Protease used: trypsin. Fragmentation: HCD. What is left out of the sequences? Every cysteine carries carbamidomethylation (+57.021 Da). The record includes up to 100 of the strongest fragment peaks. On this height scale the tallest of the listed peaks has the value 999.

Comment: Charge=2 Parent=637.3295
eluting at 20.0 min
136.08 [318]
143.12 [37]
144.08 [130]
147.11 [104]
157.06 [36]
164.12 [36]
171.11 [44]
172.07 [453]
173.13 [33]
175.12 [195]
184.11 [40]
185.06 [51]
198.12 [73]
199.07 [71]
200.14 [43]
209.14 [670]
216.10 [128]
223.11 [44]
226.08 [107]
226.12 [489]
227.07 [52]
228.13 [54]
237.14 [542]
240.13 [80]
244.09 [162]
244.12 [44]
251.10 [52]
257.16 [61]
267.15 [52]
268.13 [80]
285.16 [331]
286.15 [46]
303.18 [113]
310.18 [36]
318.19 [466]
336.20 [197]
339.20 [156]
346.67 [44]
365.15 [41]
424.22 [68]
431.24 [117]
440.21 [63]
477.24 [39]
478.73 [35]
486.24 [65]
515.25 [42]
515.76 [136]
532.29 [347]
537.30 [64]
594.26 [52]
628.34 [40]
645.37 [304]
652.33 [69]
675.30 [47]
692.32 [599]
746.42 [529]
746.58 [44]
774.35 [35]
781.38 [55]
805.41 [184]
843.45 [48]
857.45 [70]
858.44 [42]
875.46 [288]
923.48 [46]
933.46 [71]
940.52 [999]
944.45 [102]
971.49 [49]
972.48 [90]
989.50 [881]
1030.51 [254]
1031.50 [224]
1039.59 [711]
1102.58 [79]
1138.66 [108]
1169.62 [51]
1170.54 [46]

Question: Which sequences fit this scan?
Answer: NGLNETLTQQR, probability 0.99

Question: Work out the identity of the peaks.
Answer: {"a2": 144.08, "b2": 172.07, "y1": 175.12, "a3": 257.16, "b3-H2O": 267.15, "b3-NH3": 268.13, "b3": 285.16, "y2-NH3": 286.15, "y2": 303.18, "y3": 431.24, "y4-NH3": 515.25, "y4": 532.29, "y5-NH3": 628.34, "y5": 645.37, "y6": 746.42, "y7-H2O": 857.45, "y7-NH3": 858.44, "y7": 875.46, "b9": 971.49, "y8-NH3": 972.48, "y8": 989.50, "y9": 1102.58}

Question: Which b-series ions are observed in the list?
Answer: b2, b3 and b9.

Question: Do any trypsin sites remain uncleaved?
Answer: None were missed.

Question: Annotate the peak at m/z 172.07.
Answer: The ion observed at m/z 172.07 is b2. It represents the first 2 residues (NG), charge 1+.